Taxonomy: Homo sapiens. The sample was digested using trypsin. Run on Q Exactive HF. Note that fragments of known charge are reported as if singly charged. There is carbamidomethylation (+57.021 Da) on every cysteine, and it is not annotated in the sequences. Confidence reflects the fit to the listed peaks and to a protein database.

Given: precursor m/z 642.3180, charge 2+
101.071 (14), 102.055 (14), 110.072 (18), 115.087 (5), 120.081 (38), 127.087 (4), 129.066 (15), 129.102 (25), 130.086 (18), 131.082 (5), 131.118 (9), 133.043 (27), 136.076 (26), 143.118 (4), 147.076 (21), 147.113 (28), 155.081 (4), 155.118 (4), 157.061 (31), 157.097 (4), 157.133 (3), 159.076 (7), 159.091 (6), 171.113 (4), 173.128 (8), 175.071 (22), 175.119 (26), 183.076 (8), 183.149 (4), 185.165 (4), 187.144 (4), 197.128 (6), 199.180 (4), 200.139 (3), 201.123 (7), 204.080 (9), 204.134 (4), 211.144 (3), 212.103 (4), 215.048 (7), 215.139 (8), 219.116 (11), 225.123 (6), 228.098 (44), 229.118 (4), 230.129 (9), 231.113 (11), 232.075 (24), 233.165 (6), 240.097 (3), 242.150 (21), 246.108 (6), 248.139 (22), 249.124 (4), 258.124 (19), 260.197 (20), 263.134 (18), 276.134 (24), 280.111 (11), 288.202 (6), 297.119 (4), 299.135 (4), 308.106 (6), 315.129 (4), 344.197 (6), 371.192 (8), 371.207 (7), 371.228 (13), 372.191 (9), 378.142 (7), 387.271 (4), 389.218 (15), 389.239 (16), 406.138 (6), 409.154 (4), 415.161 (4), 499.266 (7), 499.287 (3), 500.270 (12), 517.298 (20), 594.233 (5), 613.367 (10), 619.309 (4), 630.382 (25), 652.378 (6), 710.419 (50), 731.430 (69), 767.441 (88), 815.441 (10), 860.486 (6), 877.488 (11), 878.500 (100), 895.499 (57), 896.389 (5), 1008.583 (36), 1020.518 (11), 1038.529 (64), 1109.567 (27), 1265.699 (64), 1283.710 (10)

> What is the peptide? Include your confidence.
SSACFTLQELK
Certainty: 99%
Alternatives: none in contention

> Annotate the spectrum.
- 147.113: y1
- 260.197: y2
- 389.239: y3
- 517.298: y4
- 630.382: y5
- 731.430: y6
- 878.500: y7
- 1038.529: y8
- 1109.567: y9
- 175.071: b2
- 246.108: b3
- 406.138: b4
- 129.102: y1-18
- 130.086: y1-17
- 371.228: y3-18
- 499.287: y4-18
- 500.270: y4-17
- 860.486: y7-18
- 1020.518: y8-18
- 157.061: b2-18
- 228.098: b3-18
- 147.076: a2
- 378.142: a4
- 371.192: LQE internal
- 409.154: CFT internal
- 101.071: Imm-Q
- 102.055: Imm-E
- 120.081: Imm-F
- 133.043: Imm-C(cam)

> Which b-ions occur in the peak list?
b2, b3 and b4.

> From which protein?
Ran GTPase-activating protein 1 (RANGAP1, P46060), residues 138 to 148.

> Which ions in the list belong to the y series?
y1, y2, y3, y4, y5, y6, y7, y8 and y9.